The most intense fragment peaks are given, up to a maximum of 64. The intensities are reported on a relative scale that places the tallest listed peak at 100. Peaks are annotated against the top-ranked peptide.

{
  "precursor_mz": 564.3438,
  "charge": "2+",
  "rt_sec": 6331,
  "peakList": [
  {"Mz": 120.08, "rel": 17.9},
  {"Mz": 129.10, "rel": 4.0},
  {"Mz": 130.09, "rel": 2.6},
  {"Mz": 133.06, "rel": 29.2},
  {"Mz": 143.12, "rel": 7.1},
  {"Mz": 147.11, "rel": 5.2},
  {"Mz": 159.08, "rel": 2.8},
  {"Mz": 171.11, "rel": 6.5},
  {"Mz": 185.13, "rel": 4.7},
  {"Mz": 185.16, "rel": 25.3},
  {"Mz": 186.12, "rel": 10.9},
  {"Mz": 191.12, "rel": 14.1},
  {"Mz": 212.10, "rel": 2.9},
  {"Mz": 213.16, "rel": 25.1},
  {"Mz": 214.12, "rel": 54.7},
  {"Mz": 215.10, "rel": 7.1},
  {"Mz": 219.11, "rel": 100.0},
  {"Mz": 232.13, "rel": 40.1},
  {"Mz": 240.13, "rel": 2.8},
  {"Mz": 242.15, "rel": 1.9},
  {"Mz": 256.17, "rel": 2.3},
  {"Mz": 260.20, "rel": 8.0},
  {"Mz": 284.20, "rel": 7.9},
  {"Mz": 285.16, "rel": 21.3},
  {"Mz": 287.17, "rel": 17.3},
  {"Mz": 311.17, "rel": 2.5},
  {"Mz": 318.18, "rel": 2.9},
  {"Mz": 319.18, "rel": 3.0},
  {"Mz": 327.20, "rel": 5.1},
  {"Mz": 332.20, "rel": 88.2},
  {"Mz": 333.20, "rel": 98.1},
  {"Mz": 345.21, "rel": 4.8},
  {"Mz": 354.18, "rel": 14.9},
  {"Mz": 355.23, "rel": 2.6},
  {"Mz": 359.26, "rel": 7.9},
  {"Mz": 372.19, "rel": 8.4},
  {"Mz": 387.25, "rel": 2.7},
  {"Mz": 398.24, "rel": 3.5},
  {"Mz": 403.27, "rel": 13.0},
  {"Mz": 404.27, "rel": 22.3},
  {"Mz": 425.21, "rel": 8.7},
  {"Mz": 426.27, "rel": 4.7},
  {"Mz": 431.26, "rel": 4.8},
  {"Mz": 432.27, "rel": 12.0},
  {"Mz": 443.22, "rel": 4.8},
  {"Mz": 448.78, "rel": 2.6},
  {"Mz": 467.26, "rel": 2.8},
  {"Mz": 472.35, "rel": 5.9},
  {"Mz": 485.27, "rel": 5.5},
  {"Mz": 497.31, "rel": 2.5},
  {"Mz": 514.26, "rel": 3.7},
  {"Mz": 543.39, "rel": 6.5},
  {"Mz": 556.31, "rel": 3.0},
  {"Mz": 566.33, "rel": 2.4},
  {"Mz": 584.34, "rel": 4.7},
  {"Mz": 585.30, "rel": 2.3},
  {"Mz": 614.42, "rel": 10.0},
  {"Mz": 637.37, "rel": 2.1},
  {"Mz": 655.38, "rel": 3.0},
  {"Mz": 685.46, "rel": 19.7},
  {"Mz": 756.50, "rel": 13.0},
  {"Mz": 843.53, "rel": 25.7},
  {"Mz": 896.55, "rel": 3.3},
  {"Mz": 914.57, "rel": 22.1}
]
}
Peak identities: 147.11 is y1, 260.20 is y2, 359.26 is y3, 472.35 is y4, 543.39 is y5, 614.42 is y6, 685.46 is y7, 756.50 is y8, 843.53 is y9, 914.57 is y10, 214.12 is b2, 285.16 is b3, 372.19 is b4, 443.22 is b5, 514.26 is b6, 585.30 is b7, 129.10 is y1-H2O, 130.09 is y1-NH3, 896.55 is y10-H2O, 448.78 is y10-H2O++, 354.18 is b4-H2O, 425.21 is b5-H2O, 186.12 is a2, 256.17 is internal AAL, 284.20 is internal ALV, 327.20 is internal AAAL, 355.23 is internal AALV
Likeliest peptide: [Carbamyl]-AVASAAAALVLK
Estimated confidence: probable
Mods: carbamylation on the N-terminus
Molecular formula: C50H90N14O15
Theoretical neutral mass: 1126.6710 Da
Mass error: +1.8 ppm
Share of listed intensity explained: 32%
Backbone bonds with an ion: 10 of 11
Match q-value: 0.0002
Protein match: Talin-1 (TLN1, Q9Y490)

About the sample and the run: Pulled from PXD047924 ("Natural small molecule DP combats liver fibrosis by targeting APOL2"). The analysed material came from Homo sapiens. Experimental condition: strain: LX-2; material: hepatic stellate cells (live-cell labeling); comparison: 20 µM DP-PT probe versus 20 µM DP-PT probe plus 100 µM DP. Enzyme: trypsin. Fragmentation was carried out by HCD, with Q Exactive as the instrument.